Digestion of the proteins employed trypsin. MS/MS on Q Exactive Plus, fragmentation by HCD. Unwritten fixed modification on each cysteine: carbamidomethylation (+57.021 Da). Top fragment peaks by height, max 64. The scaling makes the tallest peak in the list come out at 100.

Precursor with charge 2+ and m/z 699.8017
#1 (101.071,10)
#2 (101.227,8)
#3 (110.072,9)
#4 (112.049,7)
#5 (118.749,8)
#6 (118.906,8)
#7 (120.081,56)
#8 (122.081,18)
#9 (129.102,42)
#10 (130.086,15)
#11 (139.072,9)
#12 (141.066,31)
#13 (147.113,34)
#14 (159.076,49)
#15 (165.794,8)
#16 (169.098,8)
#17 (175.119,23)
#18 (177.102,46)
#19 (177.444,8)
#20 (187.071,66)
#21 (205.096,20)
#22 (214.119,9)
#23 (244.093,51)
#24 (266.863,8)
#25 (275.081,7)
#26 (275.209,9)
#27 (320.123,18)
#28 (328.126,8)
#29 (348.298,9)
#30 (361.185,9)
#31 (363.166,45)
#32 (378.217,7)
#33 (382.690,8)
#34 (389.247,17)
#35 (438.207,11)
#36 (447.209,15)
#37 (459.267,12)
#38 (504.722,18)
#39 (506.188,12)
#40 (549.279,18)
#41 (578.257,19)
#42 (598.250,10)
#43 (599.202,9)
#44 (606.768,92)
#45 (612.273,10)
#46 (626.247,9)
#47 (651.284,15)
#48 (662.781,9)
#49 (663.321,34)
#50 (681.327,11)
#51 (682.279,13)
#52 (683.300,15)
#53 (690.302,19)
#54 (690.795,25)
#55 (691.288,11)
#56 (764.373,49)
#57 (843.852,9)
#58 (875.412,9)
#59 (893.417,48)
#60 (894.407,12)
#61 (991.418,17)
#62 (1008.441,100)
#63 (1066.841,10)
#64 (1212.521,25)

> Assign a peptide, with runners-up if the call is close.
GEGFDETNCNKK
Reliability: 99%

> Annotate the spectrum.
120.081 (imm(F)); 129.102 (y1-H2O); 130.086 (y1-NH3); 147.113 (y1); 159.076 (a2); 177.102 (GF-CO internal); 187.071 (b2); 205.096 (GF internal); 244.093 (b3); 275.081 (NC internal); 275.209 (y2); 320.123 (GFD internal); 382.690 (y6++); 389.247 (y3); 438.207 (y7-H2O++); 447.209 (y7++); 504.722 (y8++); 506.188 (b5); 549.279 (y4); 578.257 (y9++); 598.250 (y10-NH3++); 606.768 (y10++); 662.781 (y11-NH3++); 663.321 (y5); 690.795 (precursor-H2O++); 691.288 (precursor-NH3++); 764.373 (y6); 875.412 (y7-H2O); 893.417 (y7); 991.418 (y8-NH3); 1008.441 (y8); 1212.521 (y10)

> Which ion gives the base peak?
Peak m/z 1008.441 -> y8: the last 8 residues (DETNCNKK), charge 1+.

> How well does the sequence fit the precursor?
A theoretical m/z of 699.8013 puts the error at +0.5 ppm.

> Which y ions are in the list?
y1, y2, y3, y4, y5, y6, y7, y8, y9 and y10.

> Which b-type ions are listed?
b2, b3 and b5.